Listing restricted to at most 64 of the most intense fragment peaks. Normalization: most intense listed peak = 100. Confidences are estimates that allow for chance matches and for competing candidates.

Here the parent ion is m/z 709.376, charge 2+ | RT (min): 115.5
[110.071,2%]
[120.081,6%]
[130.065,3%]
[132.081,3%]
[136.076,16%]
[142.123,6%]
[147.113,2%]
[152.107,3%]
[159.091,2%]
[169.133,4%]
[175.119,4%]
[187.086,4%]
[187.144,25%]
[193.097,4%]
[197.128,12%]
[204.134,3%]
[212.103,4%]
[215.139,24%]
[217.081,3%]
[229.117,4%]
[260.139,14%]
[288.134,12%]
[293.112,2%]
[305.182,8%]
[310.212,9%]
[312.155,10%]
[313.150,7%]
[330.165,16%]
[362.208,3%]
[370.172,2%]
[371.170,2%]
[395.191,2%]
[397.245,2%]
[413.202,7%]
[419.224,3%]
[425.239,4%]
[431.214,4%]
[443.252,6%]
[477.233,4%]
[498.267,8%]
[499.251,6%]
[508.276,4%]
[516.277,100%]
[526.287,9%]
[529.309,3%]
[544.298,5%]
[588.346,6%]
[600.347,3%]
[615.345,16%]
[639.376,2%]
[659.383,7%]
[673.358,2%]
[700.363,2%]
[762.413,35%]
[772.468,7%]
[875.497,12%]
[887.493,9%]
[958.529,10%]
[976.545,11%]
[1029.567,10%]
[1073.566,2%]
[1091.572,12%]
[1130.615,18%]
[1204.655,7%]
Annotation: 159.091 [imm(W)]; 175.119 [y1]; 260.139 [a2]; 288.134 [b2]; 371.170 [b3-H2O]; 588.346 [y5]; 659.383 [y6]; 700.363 [precursor-H2O++]; 772.468 [y7]; 887.493 [y8]; 958.529 [y9]; 1029.567 [y10]; 1130.615 [y11]
Sequence: TWTAADLAAQITR
Match confidence: 99%
Alternative assignments: -
PTMs: none
Chemical formula: C62H100N18O20
Calculated mass: 1416.7361 Da
Share of listed intensity explained: 18%
Backbone bonds with an ion: 8 of 12
Neutral mass: 1416.737 Da
Likely interfering peptide: LTLDTIFVPNTGK [z=2] - 147.113 [y1]; 204.134 [y2]; 215.139 [b2]; 305.182 [y3]; 419.224 [y4]; 443.252 [b4]; 516.277 [y5]; 544.298 [b5]; 615.345 [y6]; 762.413 [y7]; 875.497 [y8]; 976.545 [y9]; 1091.572 [y10]; 1204.655 [y11]

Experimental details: Sample species: Mus musculus. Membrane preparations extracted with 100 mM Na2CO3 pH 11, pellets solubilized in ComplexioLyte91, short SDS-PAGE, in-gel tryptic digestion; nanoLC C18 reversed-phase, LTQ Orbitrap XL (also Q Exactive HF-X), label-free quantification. Sample details: genotype: wild type; material: intestine; extract: integral membrane fraction (carbonate-extracted); time: adult. Proteolysis: trypsin.